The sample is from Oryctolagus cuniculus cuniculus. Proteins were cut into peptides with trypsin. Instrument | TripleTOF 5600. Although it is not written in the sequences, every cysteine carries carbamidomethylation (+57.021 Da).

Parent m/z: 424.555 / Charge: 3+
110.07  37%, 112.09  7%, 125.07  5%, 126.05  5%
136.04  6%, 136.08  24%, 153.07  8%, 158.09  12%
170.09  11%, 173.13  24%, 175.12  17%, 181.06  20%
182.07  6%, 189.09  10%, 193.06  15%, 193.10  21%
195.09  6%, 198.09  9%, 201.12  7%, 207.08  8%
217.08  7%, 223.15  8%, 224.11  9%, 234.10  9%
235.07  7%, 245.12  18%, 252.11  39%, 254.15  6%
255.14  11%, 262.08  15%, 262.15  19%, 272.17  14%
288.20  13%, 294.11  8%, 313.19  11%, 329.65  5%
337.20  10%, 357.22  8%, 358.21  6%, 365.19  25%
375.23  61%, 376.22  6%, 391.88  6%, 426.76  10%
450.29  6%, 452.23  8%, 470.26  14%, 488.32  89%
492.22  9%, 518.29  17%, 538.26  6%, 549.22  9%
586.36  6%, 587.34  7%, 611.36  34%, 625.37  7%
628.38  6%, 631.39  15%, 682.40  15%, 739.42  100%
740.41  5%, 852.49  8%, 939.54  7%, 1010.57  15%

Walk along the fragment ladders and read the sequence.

At charge 3+, a precursor m/z of 424.555 gives a neutral mass of 1270.643 Da.

Reading the y ions from the C-terminus, with water plus a proton (19.018) as the start:
y1 175.12: +156.10 = R
y2 262.15: +87.03 = S
y3 375.23: +113.08 = L/I
y4 488.32: +113.09 = L/I
y5 625.37: +137.05 = H
y6 682.40: +57.03 = G
y7 739.42: +57.02 = G
y8 852.49: +113.07 = L/I
y10 1010.57: +158.08 = a mass that would fit A + S, or G + T
Subtracting the last y ion from MH+: 261.08 = a mass that would fit C(+57.02) + T, or M(+15.99) + N

The steps fix [261.08][158.08]LGGHLLSR, where a mass stands for residues that they leave open. Read L as L or I.

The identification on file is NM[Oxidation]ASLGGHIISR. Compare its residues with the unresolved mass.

261.08 Da is NM[Oxidation], whose residues add up to 261.078.
158.08 Da is AS, whose residues add up to 158.069.
Calculated mass 1270.645 Da; observed 1270.643 Da.

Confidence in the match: 0.99
Assignments:
110.07: immonium H
112.09: immonium R-NH3
158.09: y1-NH3
173.13: int. SL-CO
175.12: y1
195.09: int. GH
198.09: b2-CH4SO
201.12: int. SL
245.12: y2-NH3
252.11: int. GGH
262.08: b2
262.15: y2
313.19: y5++
357.22: y3-H2O
358.21: y3-NH3
365.19: int. LGGH
375.23: y3
426.76: y8++
470.26: y9++
488.32: y4
625.37: y5
682.40: y6
739.42: y7
852.49: y8
939.54: y9
1010.57: y10